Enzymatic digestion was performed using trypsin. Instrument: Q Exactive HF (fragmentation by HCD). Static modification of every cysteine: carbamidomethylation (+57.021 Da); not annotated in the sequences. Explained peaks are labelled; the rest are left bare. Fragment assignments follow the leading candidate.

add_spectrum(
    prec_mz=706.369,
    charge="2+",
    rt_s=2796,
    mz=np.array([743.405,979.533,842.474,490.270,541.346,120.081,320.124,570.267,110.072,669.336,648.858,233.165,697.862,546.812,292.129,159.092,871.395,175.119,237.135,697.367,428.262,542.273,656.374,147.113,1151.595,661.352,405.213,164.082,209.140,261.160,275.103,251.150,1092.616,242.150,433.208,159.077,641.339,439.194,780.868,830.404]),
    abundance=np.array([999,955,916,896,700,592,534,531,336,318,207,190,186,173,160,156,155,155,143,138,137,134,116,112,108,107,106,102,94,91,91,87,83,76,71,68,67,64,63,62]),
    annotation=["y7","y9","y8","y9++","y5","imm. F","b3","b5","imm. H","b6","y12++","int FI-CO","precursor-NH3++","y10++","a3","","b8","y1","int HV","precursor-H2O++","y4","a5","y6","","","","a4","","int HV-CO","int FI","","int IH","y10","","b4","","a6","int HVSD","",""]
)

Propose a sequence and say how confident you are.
{"N[Deamidated]GFIHVSDLGPVR": "near certain"}